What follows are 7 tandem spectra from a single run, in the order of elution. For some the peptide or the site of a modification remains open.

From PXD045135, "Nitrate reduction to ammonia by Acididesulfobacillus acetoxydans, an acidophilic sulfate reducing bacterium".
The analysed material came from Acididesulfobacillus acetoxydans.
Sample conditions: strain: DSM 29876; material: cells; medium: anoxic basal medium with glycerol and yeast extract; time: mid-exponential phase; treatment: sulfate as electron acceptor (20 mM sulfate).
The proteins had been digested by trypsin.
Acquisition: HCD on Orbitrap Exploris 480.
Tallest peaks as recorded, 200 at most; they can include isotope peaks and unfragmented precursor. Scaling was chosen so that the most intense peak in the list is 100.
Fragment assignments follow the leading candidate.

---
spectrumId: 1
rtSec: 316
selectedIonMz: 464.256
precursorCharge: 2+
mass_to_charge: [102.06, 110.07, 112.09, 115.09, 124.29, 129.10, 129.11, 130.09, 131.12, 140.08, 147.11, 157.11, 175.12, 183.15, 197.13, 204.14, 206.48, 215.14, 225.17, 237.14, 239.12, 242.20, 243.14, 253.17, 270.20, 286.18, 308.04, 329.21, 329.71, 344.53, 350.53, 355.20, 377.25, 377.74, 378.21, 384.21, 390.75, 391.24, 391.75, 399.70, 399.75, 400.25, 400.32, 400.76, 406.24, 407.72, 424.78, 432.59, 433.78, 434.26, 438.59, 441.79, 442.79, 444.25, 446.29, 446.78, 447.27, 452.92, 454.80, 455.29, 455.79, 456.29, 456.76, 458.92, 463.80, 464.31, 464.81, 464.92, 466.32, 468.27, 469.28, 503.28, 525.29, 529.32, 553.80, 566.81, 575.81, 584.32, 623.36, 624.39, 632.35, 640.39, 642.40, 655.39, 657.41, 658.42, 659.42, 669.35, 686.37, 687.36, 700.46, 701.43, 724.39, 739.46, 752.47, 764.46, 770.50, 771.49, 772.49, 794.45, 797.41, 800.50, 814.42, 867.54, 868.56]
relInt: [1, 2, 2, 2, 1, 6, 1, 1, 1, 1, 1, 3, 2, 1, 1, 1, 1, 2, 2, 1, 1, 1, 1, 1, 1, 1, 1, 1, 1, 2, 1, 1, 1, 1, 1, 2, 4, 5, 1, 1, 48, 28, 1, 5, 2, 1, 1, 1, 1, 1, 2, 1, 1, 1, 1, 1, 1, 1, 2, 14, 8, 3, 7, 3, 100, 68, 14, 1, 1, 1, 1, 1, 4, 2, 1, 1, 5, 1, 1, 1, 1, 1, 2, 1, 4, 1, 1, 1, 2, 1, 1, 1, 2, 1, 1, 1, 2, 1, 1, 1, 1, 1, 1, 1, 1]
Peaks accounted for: y(1) +K at 147.11, y(2) +G at 204.14, y(6) at 686.37, y(7) +Q at 814.42, y(7)++ at 407.72, y(1)-H2O at 129.10, y(1)-NH3 at 130.09, y(6)-NH3 at 669.35, y(7)-NH3 at 797.41, Imm-R-NH3 at 112.09
Best candidate: LQNRPDGK (0.90)
Mods: none | Calculated mass: 926.4934 Da | Intensity explained: 4% | Backbone bonds with an ion: 4 of 7

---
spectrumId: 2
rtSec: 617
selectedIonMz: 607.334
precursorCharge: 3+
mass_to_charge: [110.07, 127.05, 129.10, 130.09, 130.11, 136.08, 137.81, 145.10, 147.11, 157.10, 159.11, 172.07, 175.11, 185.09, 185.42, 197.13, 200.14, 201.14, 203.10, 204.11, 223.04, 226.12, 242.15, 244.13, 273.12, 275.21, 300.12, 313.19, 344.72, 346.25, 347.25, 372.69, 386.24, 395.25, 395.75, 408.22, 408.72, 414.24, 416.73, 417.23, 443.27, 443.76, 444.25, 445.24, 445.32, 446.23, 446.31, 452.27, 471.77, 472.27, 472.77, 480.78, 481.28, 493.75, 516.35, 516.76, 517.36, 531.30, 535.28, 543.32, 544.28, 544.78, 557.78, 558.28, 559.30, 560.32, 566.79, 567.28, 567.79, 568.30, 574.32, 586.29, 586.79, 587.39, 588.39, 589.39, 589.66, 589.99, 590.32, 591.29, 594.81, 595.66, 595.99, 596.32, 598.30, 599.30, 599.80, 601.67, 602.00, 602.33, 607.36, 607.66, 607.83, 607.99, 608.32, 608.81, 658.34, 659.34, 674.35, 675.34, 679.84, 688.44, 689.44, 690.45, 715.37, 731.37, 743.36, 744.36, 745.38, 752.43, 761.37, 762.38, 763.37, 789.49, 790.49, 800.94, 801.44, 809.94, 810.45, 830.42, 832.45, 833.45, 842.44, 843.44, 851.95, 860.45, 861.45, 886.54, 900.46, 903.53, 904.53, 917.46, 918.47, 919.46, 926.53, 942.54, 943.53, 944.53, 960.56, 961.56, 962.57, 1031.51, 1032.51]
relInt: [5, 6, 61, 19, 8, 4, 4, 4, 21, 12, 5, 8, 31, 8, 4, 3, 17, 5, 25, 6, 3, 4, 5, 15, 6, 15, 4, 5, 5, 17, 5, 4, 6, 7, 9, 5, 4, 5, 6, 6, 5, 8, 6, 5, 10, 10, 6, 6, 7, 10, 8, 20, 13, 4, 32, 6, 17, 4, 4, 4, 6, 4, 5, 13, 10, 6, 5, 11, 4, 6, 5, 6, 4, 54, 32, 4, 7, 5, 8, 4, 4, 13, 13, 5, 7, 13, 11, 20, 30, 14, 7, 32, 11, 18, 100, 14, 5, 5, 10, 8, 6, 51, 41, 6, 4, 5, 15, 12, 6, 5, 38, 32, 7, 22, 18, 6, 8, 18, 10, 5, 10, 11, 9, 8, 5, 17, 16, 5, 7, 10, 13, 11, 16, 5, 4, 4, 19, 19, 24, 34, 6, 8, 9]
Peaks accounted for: -
Best candidate: unassigned

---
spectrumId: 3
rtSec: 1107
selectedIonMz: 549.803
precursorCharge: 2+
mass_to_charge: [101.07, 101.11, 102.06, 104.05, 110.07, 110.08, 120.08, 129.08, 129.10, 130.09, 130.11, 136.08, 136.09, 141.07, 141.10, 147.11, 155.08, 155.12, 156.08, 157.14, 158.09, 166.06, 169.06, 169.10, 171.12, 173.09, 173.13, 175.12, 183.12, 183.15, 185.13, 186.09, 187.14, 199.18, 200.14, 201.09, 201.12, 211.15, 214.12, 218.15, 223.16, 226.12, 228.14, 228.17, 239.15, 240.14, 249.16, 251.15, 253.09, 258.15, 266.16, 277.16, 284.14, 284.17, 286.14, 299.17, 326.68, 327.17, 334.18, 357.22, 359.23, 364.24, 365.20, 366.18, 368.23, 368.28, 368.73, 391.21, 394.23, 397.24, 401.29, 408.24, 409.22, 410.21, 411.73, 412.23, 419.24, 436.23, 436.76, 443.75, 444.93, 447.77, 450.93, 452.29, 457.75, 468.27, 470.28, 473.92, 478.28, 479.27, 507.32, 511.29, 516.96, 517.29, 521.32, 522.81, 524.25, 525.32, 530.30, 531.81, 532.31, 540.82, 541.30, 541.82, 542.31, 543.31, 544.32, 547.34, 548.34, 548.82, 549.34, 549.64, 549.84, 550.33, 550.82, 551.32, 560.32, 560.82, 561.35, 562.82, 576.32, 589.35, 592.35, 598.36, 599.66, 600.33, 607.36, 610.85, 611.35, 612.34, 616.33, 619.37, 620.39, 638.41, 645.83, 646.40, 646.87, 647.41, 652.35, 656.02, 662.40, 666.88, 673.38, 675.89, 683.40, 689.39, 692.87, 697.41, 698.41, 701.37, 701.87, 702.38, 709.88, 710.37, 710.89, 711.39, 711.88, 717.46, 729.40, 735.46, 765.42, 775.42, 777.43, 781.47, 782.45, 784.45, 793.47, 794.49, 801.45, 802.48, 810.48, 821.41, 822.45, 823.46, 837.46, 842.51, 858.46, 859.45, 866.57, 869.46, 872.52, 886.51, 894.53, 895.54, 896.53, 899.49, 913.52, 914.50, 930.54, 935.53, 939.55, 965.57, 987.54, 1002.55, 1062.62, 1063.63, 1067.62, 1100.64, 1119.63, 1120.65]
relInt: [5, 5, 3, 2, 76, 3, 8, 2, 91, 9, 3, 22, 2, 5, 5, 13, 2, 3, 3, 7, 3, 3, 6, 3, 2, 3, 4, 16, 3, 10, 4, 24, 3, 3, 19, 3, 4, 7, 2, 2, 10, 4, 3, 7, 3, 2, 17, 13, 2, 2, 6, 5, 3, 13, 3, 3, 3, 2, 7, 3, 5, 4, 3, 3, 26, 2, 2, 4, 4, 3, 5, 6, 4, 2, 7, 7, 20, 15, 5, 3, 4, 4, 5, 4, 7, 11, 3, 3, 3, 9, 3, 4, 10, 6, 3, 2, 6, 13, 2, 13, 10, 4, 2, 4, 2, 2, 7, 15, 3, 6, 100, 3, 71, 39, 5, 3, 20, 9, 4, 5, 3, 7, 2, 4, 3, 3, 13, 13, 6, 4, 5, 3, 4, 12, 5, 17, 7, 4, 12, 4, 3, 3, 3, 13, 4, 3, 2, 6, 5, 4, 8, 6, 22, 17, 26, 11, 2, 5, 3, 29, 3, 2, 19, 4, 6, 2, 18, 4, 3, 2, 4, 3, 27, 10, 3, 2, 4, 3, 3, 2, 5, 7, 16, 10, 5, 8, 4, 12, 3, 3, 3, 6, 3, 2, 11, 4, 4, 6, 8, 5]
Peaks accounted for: y(1) +R at 175.12, y(3) +YA at 409.22, y(4) +D at 524.25, y(5) +K at 652.35, y(5)++ at 326.68, y(7) +GL at 822.45, y(7)++ at 411.73, y(8) +L at 935.53, y(8)++ at 468.27, b(2) +YL at 277.16, b(3) +G at 334.18, y(1)-NH3 at 158.09, y(3)-H2O at 391.21, a(2) at 249.16, Imm-K at 101.11, Imm-Y at 136.08, y(7) M+1 at 823.46
Best candidate: YLGLKDYAR (0.90)
Mods: none | Calculated mass: 1097.5869 Da | Intensity explained: 10% | Backbone bonds with an ion: 7 of 8
Likely also present: ANLHILDHPLIQHK (3+, m/z 550.32): y(1) at 147.11, b(2) at 186.09, y(2) at 284.17, b(3) at 299.17, y(3) at 412.23, b(4) at 436.23, y(4) at 525.32, y(5) at 638.41, b(6) at 662.40, y(6) at 735.46, b(7) at 777.43, y(7) at 872.52, y(8) at 987.54, y(9) at 1100.64

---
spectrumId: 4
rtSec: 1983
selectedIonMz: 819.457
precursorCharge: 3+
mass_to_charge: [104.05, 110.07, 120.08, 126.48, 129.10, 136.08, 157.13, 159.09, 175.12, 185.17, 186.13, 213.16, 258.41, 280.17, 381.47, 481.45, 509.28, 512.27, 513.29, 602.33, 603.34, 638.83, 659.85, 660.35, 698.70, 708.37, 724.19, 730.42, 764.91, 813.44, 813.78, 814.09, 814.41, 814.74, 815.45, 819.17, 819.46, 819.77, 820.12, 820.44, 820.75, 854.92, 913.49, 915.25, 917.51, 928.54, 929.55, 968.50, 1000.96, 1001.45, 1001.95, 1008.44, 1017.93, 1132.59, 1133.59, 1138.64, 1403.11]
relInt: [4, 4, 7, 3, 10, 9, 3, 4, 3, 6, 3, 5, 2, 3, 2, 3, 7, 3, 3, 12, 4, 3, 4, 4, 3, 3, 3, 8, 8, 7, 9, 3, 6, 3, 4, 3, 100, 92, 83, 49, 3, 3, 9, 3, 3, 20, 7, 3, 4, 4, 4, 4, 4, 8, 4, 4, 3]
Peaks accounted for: y(1) +R at 175.12, y(6) at 602.33, y(7) +K at 730.42, y(9)++ +TW at 509.28, y(10) +D at 1132.59, y(12)++ +SV at 659.85, y(14)++ +PL at 764.91, b(2) +VL at 213.16, b(7) at 815.45, b(8) +I at 928.54, b(9)++ +P at 513.29, b(10) +L at 1138.64, a(2) at 185.17, precursor-H2O+++ at 813.44, precursor+++ at 819.46, Imm-M at 104.05, Imm-W at 159.09, y(12)++ M+1 at 660.35, precursor-H2O+++ M+1 at 813.78, b(8) M+1 at 929.55, y(10) M+1 at 1133.59
Best candidate: VLVREMSIPLSVDTWKAEVAGR (0.90)
Mods: none | Calculated mass: 2455.3257 Da | Intensity explained: 39% | Backbone bonds with an ion: 10 of 21

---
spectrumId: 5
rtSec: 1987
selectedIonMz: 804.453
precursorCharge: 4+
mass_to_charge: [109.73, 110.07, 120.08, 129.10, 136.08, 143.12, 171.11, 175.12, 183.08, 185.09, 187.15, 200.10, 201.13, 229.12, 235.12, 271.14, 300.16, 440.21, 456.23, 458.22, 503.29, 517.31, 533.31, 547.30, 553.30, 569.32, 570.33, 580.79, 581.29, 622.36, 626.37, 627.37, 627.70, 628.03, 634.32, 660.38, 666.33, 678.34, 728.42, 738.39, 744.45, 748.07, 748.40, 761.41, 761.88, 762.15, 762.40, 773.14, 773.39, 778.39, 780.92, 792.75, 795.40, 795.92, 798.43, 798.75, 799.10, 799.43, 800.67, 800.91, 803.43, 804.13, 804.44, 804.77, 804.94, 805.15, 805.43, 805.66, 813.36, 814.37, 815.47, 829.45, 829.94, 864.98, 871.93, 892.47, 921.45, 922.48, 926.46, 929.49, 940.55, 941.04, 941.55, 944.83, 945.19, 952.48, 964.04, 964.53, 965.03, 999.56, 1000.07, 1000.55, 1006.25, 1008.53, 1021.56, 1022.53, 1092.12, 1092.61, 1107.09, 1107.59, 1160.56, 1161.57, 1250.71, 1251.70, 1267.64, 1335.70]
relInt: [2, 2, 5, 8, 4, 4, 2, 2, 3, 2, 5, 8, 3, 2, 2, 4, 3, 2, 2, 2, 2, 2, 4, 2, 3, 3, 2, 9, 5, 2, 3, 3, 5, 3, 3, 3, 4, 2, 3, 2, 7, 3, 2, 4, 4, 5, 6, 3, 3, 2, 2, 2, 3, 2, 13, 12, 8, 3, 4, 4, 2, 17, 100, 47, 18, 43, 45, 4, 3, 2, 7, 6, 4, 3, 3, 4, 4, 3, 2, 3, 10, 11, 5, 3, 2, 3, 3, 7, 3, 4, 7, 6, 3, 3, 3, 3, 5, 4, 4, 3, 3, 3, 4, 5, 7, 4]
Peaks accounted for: y(1) +R at 175.12, y(4) +TQL at 517.31, y(6) +NL at 744.45, y(7) +A at 815.47, y(17)++ at 940.55, y(17)+++ at 627.37, b(2) +AQ at 200.10, b(3) +A at 271.14, b(9) at 1008.53, b(12) +VLD at 1335.70, b(2)-NH3 at 183.08, Imm-F at 120.08, Imm-Y at 136.08, y(17)+++ M+1 at 627.70
Best candidate: AQALGYKEFVLDPGSRKPVETLANLTQLR (0.90)
Mods: none | Calculated mass: 3213.7510 Da | Intensity explained: 10% | Backbone bonds with an ion: 8 of 28

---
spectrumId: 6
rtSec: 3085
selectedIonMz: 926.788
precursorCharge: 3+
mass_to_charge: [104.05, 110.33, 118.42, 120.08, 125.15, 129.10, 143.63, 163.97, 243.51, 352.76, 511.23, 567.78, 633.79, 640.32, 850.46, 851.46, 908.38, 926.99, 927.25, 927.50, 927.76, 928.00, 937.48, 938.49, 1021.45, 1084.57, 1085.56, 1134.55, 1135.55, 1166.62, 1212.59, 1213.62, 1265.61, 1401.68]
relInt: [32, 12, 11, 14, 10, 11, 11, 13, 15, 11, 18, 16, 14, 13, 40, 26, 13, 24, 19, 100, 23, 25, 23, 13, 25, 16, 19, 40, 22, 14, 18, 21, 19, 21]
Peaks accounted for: y(6) at 640.32, y(8) +PL at 850.46, y(9) +S at 937.48, y(12) +GAF at 1212.59, b(8) at 908.38, b(9) +L at 1021.45, b(9)++ at 511.23, b(10) +L at 1134.55, b(10)++ at 567.78, y(1)-H2O at 129.10, Imm-M at 104.05, Imm-F at 120.08, y(8) M+1 at 851.46, y(9) M+1 at 938.49
Best candidate: MTSRETSDLLMIGMGAFSPLTGFMGK (0.90)
Mods: none | Calculated mass: 2777.3261 Da | Intensity explained: 42% | Backbone bonds with an ion: 7 of 25

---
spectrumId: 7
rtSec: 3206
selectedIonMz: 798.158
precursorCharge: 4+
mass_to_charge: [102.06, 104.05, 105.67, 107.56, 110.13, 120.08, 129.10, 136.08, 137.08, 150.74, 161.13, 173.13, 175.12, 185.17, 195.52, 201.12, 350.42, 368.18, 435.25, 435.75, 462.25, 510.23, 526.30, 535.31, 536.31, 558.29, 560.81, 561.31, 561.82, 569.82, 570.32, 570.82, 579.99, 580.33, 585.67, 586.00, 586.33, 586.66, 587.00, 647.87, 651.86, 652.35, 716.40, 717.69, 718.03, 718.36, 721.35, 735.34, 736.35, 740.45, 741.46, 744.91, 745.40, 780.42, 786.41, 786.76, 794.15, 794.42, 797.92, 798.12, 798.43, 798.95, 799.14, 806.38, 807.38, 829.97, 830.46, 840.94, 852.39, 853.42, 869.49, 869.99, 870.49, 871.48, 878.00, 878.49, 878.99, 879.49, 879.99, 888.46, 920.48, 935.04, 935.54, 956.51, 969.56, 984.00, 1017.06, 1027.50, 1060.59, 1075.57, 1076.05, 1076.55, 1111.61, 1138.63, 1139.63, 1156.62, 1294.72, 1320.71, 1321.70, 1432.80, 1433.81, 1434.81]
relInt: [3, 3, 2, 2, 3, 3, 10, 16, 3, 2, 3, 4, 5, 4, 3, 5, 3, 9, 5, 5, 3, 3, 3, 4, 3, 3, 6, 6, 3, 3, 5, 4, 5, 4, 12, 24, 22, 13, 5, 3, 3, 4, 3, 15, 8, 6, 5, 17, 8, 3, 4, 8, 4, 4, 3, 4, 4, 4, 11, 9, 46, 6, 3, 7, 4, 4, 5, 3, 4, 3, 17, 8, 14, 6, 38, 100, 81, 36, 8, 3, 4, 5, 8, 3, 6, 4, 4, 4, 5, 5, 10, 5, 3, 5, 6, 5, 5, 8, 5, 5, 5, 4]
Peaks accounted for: y(1) +R at 175.12, y(4) +YDG at 510.23, y(6) +PQ at 735.34, y(6)++ at 368.18, y(7) +A at 806.38, b(5) at 558.29, b(6) +Y at 721.35, b(7) +M at 852.39, Imm-E at 102.06, Imm-M at 104.05, Imm-F at 120.08, Imm-Y at 136.08, Imm-Y M+1 at 137.08, y(6) M+1 at 736.35, y(7) M+1 at 807.38
Best candidate: RQAMAYMLDEDTVKKLFETIAPQYDGR (0.90)
Mods: none | Calculated mass: 3188.5635 Da | Intensity explained: 11% | Backbone bonds with an ion: 7 of 26